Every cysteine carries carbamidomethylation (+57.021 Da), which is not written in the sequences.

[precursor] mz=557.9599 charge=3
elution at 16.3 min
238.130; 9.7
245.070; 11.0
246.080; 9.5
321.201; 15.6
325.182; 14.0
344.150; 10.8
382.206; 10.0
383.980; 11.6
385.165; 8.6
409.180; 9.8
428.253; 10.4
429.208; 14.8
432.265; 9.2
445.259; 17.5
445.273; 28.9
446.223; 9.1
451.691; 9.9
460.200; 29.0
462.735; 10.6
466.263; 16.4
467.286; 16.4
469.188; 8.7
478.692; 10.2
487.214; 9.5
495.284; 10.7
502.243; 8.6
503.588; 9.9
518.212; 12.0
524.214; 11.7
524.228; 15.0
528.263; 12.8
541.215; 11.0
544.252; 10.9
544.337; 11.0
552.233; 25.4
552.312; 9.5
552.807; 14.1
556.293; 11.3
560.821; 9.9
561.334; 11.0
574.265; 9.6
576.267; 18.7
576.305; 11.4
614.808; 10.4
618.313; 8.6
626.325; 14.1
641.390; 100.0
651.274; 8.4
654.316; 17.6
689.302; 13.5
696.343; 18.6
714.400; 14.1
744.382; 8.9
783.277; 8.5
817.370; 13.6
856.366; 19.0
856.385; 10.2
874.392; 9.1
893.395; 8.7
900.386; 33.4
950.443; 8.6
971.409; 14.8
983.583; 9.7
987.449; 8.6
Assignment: DEVAHHQTIPVQIGK (prob. 0.99)
Calculated mass: 1670.8740 Da
Precursor mass error: -9.6 ppm
Backbone bonds with an ion: 8 of 14
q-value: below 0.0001
Measured neutral mass: 1670.858 Da
Order not shown by the fragments: D1-E2, A4-H5, T8-I9, Q12-K15
Explained peaks:
m/z 641.390: y6
m/z 900.386: b8-H2O
m/z 445.273: y4
m/z 552.233: b5
m/z 321.201: y6^2+
m/z 714.400: y13^2+
m/z 325.182: internal PVQ
m/z 817.370: b7
m/z 689.302: b6
m/z 544.337: y5
m/z 344.150: b3
m/z 428.253: y4-NH3
m/z 560.821: y10^2+
m/z 409.180: b7^2+
m/z 983.583: y9
m/z 552.312: y10-NH3^2+

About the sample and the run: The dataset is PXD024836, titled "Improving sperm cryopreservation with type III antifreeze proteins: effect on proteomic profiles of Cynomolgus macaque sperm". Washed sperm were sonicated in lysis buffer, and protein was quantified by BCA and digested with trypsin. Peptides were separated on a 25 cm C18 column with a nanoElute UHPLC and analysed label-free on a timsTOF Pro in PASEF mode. Conditions of this sample: organism: Macaca fascicularis; material: sperm. The digesting enzyme was trypsin. The instrument used was timsTOF Pro.